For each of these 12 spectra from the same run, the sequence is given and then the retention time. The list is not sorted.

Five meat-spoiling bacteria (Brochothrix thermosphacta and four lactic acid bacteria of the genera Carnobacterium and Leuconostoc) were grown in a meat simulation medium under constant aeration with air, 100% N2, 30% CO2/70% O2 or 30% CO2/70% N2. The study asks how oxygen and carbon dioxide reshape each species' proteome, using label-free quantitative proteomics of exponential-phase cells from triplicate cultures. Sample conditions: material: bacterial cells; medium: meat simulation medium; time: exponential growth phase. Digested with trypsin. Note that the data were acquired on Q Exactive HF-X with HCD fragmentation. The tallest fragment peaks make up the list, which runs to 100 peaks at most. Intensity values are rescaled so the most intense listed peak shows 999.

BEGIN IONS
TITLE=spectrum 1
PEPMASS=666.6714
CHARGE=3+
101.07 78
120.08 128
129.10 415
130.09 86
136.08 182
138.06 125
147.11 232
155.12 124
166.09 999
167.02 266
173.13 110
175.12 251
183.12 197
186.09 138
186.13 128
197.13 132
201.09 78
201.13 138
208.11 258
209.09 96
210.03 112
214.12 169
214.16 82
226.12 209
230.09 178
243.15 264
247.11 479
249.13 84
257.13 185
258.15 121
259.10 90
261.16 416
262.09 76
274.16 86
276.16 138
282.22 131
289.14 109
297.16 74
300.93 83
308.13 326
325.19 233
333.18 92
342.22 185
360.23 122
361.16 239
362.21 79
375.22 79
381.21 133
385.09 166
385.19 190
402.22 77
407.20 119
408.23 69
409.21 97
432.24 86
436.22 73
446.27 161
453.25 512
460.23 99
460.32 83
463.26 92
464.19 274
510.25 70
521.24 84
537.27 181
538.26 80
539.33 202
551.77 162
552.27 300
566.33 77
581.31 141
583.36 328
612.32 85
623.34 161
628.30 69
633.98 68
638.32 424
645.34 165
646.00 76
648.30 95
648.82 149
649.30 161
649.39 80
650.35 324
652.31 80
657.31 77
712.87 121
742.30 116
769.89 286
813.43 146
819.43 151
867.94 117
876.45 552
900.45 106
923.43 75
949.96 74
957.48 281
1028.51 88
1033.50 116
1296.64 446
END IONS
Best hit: VM(ox)NVNKPGNAGSYGFAVEK
Confidence: 0.99
Peak identities: {"F immonium": 120.08, "y(1)-H2O": 129.10, "y(1)-NH3": 130.09, "Y immonium": 136.08, "y(1)": 147.11, "b(2)-CH4SO": 183.12, "b(2)": 247.11, "y(2)-H2O": 258.15, "y(2)": 276.16, "b(3)-CH4SO": 297.16, "GSY internal": 308.13, "VNK internal": 342.22, "b(3)": 361.16, "y(3)": 375.22, "a(4)": 432.24, "y(4)": 446.27, "b(4)": 460.23, "p-CH4SO^3": 645.34, "y(13)^2": 648.82, "y(6)": 650.35, "y(14)^2": 712.87, "y(15)^2": 769.89, "y(7)": 813.43, "y(16)^2": 819.43, "y(17)-NH3^2": 867.94, "y(17)^2": 876.45, "y(8)": 900.45, "y(18)^2": 949.96, "y(9)": 957.48, "y(10)": 1028.51, "y(13)": 1296.64}
RT: 37.4 min

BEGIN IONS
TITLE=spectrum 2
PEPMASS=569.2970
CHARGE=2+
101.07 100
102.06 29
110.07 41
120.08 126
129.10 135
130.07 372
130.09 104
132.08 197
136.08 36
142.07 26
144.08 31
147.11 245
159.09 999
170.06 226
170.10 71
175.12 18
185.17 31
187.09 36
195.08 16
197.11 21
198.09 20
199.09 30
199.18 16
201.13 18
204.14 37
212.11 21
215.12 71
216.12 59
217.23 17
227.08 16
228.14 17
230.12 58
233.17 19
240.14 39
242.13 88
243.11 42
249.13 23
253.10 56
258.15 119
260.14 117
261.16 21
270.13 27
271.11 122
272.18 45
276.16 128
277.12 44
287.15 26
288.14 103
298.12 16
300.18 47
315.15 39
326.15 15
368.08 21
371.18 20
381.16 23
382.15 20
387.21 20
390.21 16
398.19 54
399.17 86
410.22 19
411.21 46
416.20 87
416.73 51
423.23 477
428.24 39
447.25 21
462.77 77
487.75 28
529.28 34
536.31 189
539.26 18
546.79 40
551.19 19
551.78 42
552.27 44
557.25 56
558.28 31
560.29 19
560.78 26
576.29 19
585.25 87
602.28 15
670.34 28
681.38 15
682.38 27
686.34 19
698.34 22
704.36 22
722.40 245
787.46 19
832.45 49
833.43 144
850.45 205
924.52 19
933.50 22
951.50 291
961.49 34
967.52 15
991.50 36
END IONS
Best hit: WTQWIFEK
Confidence: 0.99
Peak identities: {"Q immonium": 101.07, "E immonium": 102.06, "F immonium": 120.08, "y(1)-H2O": 129.10, "y(1)-NH3": 130.09, "y(1)": 147.11, "W immonium": 159.09, "TQ-H2O internal": 212.11, "TQ internal": 230.12, "IF-CO internal": 233.17, "FE-CO internal": 249.13, "y(2)-H2O": 258.15, "a(2)": 260.14, "IF internal": 261.16, "b(2)-H2O": 270.13, "WI-CO internal": 272.18, "y(2)": 276.16, "FE internal": 277.12, "b(2)": 288.14, "WI internal": 300.18, "IFE internal": 390.21, "b(3)-H2O": 398.19, "b(3)-NH3": 399.17, "b(3)": 416.20, "y(6)-H2O^2": 416.73, "y(3)": 423.23, "QWI internal": 428.24, "WIF internal": 447.25, "TQWI internal": 529.28, "y(4)": 536.31, "p-H2O^2": 560.29, "p-NH3^2": 560.78, "WIFE internal": 576.29, "b(4)-NH3": 585.25, "b(4)": 602.28, "b(5)-NH3": 698.34, "y(5)": 722.40, "y(6)-H2O": 832.45, "y(6)-NH3": 833.43, "y(6)": 850.45, "y(7)-H2O": 933.50, "y(7)": 951.50}
RT: 54.3 min

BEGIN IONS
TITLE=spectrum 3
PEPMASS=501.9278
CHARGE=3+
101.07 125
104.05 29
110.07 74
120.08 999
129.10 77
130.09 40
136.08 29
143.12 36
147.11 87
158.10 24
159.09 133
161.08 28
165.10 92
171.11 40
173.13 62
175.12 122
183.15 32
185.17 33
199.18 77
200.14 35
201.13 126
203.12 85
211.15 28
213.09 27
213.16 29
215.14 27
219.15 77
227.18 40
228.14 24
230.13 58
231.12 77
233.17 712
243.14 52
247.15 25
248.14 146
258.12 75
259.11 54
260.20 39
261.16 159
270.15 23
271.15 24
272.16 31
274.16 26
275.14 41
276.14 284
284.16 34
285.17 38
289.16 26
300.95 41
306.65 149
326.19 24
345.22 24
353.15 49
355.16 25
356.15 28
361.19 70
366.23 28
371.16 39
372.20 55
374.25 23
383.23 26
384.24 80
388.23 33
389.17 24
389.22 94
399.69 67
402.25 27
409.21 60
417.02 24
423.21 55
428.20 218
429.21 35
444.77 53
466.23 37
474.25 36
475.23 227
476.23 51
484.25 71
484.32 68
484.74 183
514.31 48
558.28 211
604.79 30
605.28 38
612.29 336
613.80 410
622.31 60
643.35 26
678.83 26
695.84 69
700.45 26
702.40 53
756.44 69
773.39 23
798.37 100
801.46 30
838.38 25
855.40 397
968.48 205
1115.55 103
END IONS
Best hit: LFQFLGWHNGER
Confidence: 0.99
Peak identities: {"Q immonium": 101.07, "H immonium": 110.07, "F immonium": 120.08, "LG-CO internal": 143.12, "W immonium": 159.09, "LG internal": 171.11, "y(1)": 175.12, "a(2)": 233.17, "FQ-CO internal": 248.14, "b(2)": 261.16, "FQ internal": 276.14, "y(5)^2": 306.65, "y(3)": 361.19, "b(3)-NH3": 372.20, "b(3)": 389.22, "y(6)^2": 399.69, "FQF internal": 423.21, "y(7)^2": 428.20, "y(4)": 475.23, "y(8)-NH3^2": 476.23, "y(8)^2": 484.74, "y(9)^2": 558.28, "y(5)": 612.29, "y(10)-NH3^2": 613.80, "y(10)^2": 622.31, "y(11)^2": 695.84, "y(6)": 798.37, "y(7)": 855.40, "y(8)": 968.48, "y(9)": 1115.55}
RT: 53.3 min

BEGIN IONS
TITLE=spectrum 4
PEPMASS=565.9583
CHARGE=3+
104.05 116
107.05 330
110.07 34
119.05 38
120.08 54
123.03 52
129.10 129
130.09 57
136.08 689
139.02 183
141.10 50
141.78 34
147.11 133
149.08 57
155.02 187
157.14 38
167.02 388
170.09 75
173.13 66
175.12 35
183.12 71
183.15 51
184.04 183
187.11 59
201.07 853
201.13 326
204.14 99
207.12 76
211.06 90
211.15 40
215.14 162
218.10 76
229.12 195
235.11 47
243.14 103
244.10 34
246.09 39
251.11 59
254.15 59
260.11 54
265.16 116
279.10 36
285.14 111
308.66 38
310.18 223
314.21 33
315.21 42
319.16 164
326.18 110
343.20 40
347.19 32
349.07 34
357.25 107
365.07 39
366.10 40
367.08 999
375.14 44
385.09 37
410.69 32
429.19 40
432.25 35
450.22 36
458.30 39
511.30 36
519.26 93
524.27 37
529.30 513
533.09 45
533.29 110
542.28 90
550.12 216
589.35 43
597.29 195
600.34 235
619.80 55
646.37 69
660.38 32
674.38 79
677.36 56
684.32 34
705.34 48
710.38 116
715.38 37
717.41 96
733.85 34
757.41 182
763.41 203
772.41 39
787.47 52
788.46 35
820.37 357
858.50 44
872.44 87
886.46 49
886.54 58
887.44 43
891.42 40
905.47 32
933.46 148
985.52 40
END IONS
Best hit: FHGSLYDIYAPIDGK
Confidence: 0.99
Peak identities: {"H immonium": 110.07, "F immonium": 120.08, "y(1)-H2O": 129.10, "y(1)-NH3": 130.09, "Y immonium": 136.08, "y(1)": 147.11, "y(2)-NH3": 187.11, "y(2)": 204.14, "y(5)^2": 265.16, "b(2)": 285.14, "y(3)": 319.16, "PID internal": 326.18, "b(7)^2": 410.69, "b(4)": 429.19, "y(4)": 432.25, "y(5)-H2O": 511.30, "b(5)-H2O": 524.27, "y(5)": 529.30, "b(5)": 542.28, "y(6)": 600.34, "b(6)": 705.34, "y(7)": 763.41, "b(7)": 820.37, "a(8)": 905.47, "b(8)": 933.46}
Apparently also in the isolation window: KAGDFPVGNVIFM(ox)QR, 3+, precursor 565.63. Ions: y(1) 175.12, y(3) 450.22, b(5) 519.26, y(4) 597.29, y(5) 710.38, b(7) 715.38, b(10) 985.52
RT: 51.5 min

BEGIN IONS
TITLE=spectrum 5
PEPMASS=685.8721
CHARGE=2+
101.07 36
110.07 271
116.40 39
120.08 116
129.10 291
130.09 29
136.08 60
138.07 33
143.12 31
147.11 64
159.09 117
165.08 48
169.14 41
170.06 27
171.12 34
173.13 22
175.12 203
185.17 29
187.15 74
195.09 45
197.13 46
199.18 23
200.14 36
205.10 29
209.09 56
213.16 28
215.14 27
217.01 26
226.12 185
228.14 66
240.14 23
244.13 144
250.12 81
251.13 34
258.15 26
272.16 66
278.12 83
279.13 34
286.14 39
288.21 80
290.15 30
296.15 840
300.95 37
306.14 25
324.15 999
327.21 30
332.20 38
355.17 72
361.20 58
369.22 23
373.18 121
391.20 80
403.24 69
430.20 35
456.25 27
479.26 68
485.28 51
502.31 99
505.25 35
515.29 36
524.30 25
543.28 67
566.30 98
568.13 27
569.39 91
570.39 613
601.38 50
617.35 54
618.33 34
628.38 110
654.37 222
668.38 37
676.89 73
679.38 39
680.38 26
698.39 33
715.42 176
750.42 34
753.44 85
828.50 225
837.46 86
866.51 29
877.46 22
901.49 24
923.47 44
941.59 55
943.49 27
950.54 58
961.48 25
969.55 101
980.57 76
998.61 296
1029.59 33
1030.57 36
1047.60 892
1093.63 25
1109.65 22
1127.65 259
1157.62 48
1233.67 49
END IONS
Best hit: HWPISALSFGQK
Confidence: 0.99
Peak identities: {"Q immonium": 101.07, "H immonium": 110.07, "F immonium": 120.08, "y(1)-H2O": 129.10, "y(1)-NH3": 130.09, "y(1)": 147.11, "W immonium": 159.09, "FG internal": 205.10, "y(2)-NH3": 258.15, "ISA internal": 272.16, "a(2)": 296.15, "b(2)-H2O": 306.14, "b(2)": 324.15, "y(3)": 332.20, "PISA internal": 369.22, "y(4)": 479.26, "y(10)-H2O^2": 515.29, "y(10)^2": 524.30, "y(5)": 566.30, "y(11)^2": 617.35, "y(6)": 679.38, "y(7)": 750.42, "y(8)": 837.46, "y(9)": 950.54, "y(10)-H2O": 1029.59, "y(10)-NH3": 1030.57, "y(10)": 1047.60, "y(11)": 1233.67}
Apparently also in the isolation window: DKEGLLNVVIDR, 2+, precursor 685.90. Ions: y(1) 175.12, b(2) 244.13, y(2) 290.15, b(3) 373.18, y(3) 403.24, b(4) 430.20, y(4) 502.31, b(5) 543.28, y(6) 715.42, y(7) 828.50, y(8) 941.59, y(9) 998.61, y(10) 1127.65
RT: 51.7 min

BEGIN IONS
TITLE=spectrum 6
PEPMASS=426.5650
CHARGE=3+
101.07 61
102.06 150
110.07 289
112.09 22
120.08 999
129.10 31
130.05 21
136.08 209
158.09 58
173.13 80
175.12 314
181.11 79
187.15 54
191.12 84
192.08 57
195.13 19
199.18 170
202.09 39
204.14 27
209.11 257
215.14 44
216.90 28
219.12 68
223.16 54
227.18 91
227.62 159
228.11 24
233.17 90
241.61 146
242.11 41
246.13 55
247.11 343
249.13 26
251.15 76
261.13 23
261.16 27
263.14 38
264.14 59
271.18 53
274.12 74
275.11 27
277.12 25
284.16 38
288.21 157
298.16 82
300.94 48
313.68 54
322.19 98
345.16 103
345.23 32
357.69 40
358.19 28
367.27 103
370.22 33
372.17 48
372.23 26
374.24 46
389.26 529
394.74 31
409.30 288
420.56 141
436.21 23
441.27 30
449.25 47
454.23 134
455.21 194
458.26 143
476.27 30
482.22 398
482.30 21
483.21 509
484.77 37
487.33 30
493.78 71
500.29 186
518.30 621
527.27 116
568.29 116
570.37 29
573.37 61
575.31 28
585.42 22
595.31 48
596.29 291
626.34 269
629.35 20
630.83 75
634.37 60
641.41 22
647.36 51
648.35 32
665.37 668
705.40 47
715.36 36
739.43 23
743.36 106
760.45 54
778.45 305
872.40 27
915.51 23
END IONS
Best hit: QYAHLFETLR
Confidence: 0.99
Peak identities: {"a(1)": 101.07, "E immonium": 102.06, "H immonium": 110.07, "R-NH3 immonium": 112.09, "F immonium": 120.08, "Y immonium": 136.08, "y(1)-NH3": 158.09, "y(1)": 175.12, "AH-CO internal": 181.11, "TL-CO internal": 187.15, "y(3)^2": 195.13, "AH internal": 209.11, "TL internal": 215.14, "HL-CO internal": 223.16, "LF-CO internal": 233.17, "b(4)-H2O^2": 241.61, "FE-CO internal": 249.13, "HL internal": 251.15, "LF internal": 261.16, "a(2)": 264.14, "y(2)-NH3": 271.18, "b(2)-H2O": 274.12, "b(2)-NH3": 275.11, "FE internal": 277.12, "y(2)": 288.21, "b(5)-H2O^2": 298.16, "AHL internal": 322.19, "b(3)-H2O": 345.16, "YAH internal": 372.17, "y(3)-NH3": 372.23, "y(3)": 389.26, "p-H2O^3": 420.56, "b(7)-H2O^2": 436.21, "y(7)-H2O^2": 449.25, "y(7)^2": 458.26, "b(4)-H2O": 482.22, "b(4)-NH3": 483.21, "y(8)-H2O^2": 484.77, "y(8)^2": 493.78, "y(4)-H2O": 500.29, "y(4)": 518.30, "y(9)^2": 575.31, "b(5)-H2O": 595.31, "b(5)-NH3": 596.29, "y(5)-H2O": 647.36, "y(5)-NH3": 648.35, "y(5)": 665.37, "b(6)-NH3": 743.36, "y(6)-H2O": 760.45, "y(6)": 778.45, "b(7)-NH3": 872.40, "y(7)": 915.51}
Apparently also in the isolation window: FAM(ox)IGLGK, 2+, precursor 426.74. Ions: y(2) 204.14, b(2) 219.12, y(4) 374.24, y(5) 487.33, y(6) 634.37, y(7) 705.40
RT: 45.2 min

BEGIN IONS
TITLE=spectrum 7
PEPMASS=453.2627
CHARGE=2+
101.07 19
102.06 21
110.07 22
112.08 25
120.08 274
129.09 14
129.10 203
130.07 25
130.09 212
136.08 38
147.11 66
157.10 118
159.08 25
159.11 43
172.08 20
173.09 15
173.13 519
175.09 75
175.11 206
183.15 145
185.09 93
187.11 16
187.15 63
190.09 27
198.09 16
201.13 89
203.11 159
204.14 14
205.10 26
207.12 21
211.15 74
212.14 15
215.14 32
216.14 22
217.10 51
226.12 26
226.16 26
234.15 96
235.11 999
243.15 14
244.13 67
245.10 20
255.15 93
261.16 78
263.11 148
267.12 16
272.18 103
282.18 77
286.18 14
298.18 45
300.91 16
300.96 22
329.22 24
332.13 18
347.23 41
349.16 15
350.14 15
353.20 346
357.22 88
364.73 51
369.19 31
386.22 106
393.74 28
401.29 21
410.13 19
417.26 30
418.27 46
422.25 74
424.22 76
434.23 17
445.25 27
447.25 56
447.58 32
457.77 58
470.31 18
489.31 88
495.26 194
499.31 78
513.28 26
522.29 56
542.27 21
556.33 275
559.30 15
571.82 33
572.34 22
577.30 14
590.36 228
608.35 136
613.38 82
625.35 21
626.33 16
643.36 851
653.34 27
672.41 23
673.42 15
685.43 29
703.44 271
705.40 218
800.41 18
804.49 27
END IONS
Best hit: SLPLAYNK
Confidence: 0.99
Peak identities: {"y(1)-H2O": 129.10, "y(1)-NH3": 130.09, "Y immonium": 136.08, "y(1)": 147.11, "a(2)": 173.13, "b(2)": 201.13, "y(2)-H2O": 243.15, "y(2)-NH3": 244.13, "y(2)": 261.16, "PLA internal": 282.18, "b(3)": 298.18, "AYN internal": 349.16, "y(6)^2": 353.20, "y(3)": 424.22, "PLAY internal": 445.25, "y(4)": 495.26, "y(5)": 608.35, "y(6)": 705.40}
Apparently also in the isolation window: TTLTAAISK, 2+, precursor 453.27. Ions: b(2) 203.11, y(2) 234.15, y(3) 347.23, y(4) 418.27, y(5) 489.31, y(6) 590.36, y(7) 703.44, y(8) 804.49
RT: 39.1 min

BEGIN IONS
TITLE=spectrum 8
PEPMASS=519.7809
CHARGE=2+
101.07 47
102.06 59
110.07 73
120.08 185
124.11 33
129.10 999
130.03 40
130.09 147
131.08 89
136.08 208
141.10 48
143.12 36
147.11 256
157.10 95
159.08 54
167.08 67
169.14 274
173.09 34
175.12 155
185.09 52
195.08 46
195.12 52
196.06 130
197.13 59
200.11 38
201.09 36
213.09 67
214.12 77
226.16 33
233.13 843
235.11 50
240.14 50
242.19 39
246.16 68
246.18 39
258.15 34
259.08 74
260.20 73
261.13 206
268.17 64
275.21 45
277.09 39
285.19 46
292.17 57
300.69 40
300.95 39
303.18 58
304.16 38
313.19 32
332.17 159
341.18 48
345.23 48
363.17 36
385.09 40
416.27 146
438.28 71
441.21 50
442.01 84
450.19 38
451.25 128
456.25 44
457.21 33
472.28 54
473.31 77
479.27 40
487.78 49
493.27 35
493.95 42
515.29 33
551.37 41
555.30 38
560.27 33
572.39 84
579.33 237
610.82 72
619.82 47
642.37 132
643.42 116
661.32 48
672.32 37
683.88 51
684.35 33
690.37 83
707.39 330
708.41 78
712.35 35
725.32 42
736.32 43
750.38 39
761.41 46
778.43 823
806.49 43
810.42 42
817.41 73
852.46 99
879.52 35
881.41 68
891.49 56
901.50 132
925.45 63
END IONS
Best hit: M(ox)IAQYAVAR
Confidence: 0.99
Peak identities: {"Q immonium": 101.07, "Y immonium": 136.08, "y(1)": 175.12, "b(2)-CH4SO": 197.13, "a(2)": 233.13, "y(2)": 246.16, "b(2)": 261.13, "b(3)-CH4SO": 268.17, "b(3)": 332.17, "y(3)": 345.23, "y(4)": 416.27, "p-CH4SO^2": 487.78, "y(5)": 579.33, "y(6)-NH3": 690.37, "y(6)": 707.39, "y(7)-NH3": 761.41, "y(7)": 778.43}
Apparently also in the isolation window: EM(ox)PKDHYAVGGVLK, 3+, precursor 520.61. Ions: y(1) 147.11, y(2) 260.20, b(2) 277.09, y(5) 473.31, y(6) 572.39, y(7) 643.42, y(8) 806.49
RT: 33.5 min

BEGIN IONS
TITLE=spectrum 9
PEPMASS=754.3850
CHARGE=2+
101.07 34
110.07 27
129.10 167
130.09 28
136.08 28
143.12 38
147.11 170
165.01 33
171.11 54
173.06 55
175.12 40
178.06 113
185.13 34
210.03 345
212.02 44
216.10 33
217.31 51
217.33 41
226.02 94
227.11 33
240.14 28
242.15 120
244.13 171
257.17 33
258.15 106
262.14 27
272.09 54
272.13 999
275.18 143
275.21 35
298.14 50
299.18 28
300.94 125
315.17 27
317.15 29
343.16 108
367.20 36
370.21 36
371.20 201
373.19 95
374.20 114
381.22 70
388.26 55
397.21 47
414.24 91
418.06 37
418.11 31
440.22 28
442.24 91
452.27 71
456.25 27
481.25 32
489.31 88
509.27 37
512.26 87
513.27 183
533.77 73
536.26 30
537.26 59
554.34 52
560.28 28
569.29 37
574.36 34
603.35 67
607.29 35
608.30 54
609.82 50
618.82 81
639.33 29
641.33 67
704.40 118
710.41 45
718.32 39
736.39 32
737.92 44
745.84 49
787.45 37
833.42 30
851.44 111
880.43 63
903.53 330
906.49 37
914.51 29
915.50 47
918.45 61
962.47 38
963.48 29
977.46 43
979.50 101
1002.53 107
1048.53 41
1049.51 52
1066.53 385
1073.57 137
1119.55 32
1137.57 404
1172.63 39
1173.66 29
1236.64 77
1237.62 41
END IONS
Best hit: DGVVASQM(ox)TNTIQK
Confidence: 0.99
Peak identities: {"Q immonium": 101.07, "y(1)-H2O": 129.10, "y(1)-NH3": 130.09, "VA-CO internal": 143.12, "y(1)": 147.11, "VA internal": 171.11, "b(2)": 173.06, "SQ internal": 216.10, "IQ internal": 242.15, "a(3)": 244.13, "y(2)-H2O": 257.17, "y(2)-NH3": 258.15, "b(3)": 272.13, "y(2)": 275.18, "TNT internal": 317.15, "b(4)": 371.20, "y(3)": 388.26, "a(5)": 414.24, "b(5)": 442.24, "y(8)-H2O^2": 481.25, "y(4)": 489.31, "y(9)^2": 533.77, "y(10)-H2O^2": 560.28, "y(10)^2": 569.29, "y(5)": 603.35, "y(11)-H2O^2": 609.82, "y(11)^2": 618.82, "y(6)": 704.40, "y(7)-H2O": 833.42, "y(7)": 851.44, "y(8)-CH4SO": 915.50, "y(8)-NH3": 962.47, "y(8)": 979.50, "y(9)-CH4SO": 1002.53, "y(9)-H2O": 1048.53, "y(9)-NH3": 1049.51, "y(9)": 1066.53, "y(10)-CH4SO": 1073.57, "y(10)-H2O": 1119.55, "y(10)": 1137.57, "y(11)": 1236.64}
RT: 30.7 min

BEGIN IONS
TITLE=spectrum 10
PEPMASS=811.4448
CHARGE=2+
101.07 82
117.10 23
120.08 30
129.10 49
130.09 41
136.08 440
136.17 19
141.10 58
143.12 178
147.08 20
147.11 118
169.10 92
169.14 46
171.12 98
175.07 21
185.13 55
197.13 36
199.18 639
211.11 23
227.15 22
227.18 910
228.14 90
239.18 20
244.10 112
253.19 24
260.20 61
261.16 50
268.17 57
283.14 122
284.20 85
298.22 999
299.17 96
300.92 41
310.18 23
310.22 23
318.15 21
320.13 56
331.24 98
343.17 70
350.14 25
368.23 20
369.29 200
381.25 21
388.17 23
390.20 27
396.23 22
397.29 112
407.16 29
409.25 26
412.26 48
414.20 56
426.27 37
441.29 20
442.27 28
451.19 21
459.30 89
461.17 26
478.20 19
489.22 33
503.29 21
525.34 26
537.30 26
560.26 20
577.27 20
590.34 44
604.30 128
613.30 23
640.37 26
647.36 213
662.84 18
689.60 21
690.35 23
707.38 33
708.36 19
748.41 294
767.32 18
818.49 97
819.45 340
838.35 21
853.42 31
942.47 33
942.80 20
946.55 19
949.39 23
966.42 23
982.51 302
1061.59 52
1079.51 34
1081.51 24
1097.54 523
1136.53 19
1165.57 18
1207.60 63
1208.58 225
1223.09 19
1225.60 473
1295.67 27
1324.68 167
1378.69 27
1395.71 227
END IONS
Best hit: LLAVQDYATGMQALK
Confidence: 0.99
Peak identities: {"Q immonium": 101.07, "y(1)-H2O": 129.10, "y(1)-NH3": 130.09, "Y immonium": 136.08, "AV-CO internal": 143.12, "y(1)": 147.11, "AV internal": 171.12, "LA internal": 185.13, "a(2)": 199.18, "b(2)": 227.18, "VQ internal": 228.14, "QD internal": 244.10, "y(2)": 260.20, "LAV internal": 284.20, "b(3)": 298.22, "AVQ internal": 299.17, "y(3)": 331.24, "VQD internal": 343.17, "DYA internal": 350.14, "a(4)": 369.29, "GMQA internal": 388.17, "b(4)": 397.29, "QDY internal": 407.16, "LAVQ internal": 412.26, "AVQD internal": 414.20, "y(4)-H2O": 441.29, "y(4)-NH3": 442.27, "DYAT internal": 451.19, "y(4)": 459.30, "QDYA internal": 478.20, "b(5)": 525.34, "y(5)": 590.34, "y(11)-H2O^2": 604.30, "y(11)^2": 613.30, "b(6)": 640.37, "y(6)": 647.36, "y(12)^2": 662.84, "y(7)": 748.41, "y(8)": 819.45, "y(9)": 982.51, "y(10)": 1097.54, "y(11)-H2O": 1207.60, "y(11)-NH3": 1208.58, "y(11)": 1225.60, "y(12)": 1324.68, "y(13)-NH3": 1378.69, "y(13)": 1395.71}
RT: 53.5 min

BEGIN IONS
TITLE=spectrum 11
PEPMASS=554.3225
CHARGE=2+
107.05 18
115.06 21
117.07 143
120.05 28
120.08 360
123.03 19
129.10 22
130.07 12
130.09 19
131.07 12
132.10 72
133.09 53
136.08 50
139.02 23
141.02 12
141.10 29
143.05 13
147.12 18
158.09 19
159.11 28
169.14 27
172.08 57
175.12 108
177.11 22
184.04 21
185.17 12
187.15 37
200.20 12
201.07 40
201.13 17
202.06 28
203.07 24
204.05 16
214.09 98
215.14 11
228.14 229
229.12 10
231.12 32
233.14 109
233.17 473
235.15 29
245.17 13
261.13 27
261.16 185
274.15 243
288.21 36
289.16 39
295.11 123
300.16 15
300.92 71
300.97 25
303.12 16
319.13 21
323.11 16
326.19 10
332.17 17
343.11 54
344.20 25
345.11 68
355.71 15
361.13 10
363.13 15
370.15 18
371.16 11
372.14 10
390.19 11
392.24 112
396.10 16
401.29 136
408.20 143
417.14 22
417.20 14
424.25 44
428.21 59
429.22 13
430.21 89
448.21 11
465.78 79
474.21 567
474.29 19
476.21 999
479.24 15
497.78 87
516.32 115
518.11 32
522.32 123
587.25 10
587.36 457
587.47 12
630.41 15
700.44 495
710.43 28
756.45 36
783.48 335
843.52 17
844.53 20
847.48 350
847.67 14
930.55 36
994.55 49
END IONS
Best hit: LFM(ox)IADLLR
Confidence: 0.99
Peak identities: {"F immonium": 120.08, "y(1)-NH3": 158.09, "y(1)": 175.12, "a(2)": 233.17, "b(2)": 261.16, "y(2)": 288.21, "IAD internal": 300.16, "M(ox)IA internal": 332.17, "b(3)-CH4SO": 344.20, "b(3)-H2O": 390.19, "y(7)-CH4SO^2": 392.24, "y(3)": 401.29, "b(3)": 408.20, "y(7)^2": 424.25, "y(8)-CH4SO^2": 465.78, "FM(ox)IA internal": 479.24, "y(8)^2": 497.78, "y(4)": 516.32, "p-CH4SO^2": 522.32, "y(5)": 587.36, "y(6)": 700.44, "y(7)-CH4SO": 783.48, "y(7)": 847.48, "y(8)-CH4SO": 930.55, "y(8)": 994.55}
RT: 62.8 min

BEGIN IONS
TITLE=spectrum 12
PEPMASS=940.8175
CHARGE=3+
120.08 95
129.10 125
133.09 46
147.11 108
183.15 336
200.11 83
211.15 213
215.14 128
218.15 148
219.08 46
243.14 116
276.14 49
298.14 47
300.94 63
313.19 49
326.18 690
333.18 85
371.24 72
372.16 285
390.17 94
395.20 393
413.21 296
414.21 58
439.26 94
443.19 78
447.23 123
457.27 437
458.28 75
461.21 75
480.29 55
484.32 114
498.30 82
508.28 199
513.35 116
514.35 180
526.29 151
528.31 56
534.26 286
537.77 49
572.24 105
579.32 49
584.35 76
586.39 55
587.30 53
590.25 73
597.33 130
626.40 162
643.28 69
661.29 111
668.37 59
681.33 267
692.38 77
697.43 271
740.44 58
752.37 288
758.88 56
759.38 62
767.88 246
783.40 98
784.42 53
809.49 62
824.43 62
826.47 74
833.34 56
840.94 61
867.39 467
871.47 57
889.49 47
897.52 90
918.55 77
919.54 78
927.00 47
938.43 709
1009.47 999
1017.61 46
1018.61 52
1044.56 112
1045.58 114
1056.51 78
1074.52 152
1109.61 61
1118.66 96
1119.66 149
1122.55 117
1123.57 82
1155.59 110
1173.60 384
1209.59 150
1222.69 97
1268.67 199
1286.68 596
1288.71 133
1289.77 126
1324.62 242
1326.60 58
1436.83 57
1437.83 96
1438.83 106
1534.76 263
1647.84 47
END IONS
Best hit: ELM(ox)AEAGDKLVLPIDSIAADAFSNDAK
Confidence: 0.99
Peak identities: {"F immonium": 120.08, "y(1)-H2O": 129.10, "y(1)": 147.11, "LP-CO internal": 183.15, "LP internal": 211.15, "a(2)": 215.14, "y(2)": 218.15, "M(ox)A internal": 219.08, "b(2)": 243.14, "b(3)-CH4SO": 326.18, "y(3)": 333.18, "b(3)-H2O": 372.16, "b(3)": 390.17, "PIDS internal": 413.21, "LPID internal": 439.26, "y(4)": 447.23, "b(4)": 461.21, "PIDSI internal": 526.29, "y(5)": 534.26, "b(10)^2": 537.77, "b(11)^2": 587.30, "b(5)": 590.25, "PIDSIA internal": 597.33, "b(6)-H2O": 643.28, "b(6)": 661.29, "y(6)": 681.33, "b(13)^2": 692.38, "y(7)": 752.37, "y(15)-H2O^2": 758.88, "y(15)-NH3^2": 759.38, "y(15)^2": 767.88, "y(16)^2": 824.43, "b(8)": 833.34, "b(16)-H2O^2": 840.94, "y(8)": 867.39, "y(9)": 938.43, "y(10)": 1009.47, "b(10)-H2O": 1056.51, "b(10)": 1074.52, "y(11)": 1122.55, "b(11)-H2O": 1155.59, "b(11)": 1173.60, "y(12)": 1209.59, "b(12)-CH4SO": 1222.69, "b(12)-H2O": 1268.67, "b(12)": 1286.68, "y(13)": 1324.62, "y(15)": 1534.76, "y(16)": 1647.84}
RT: 61.1 min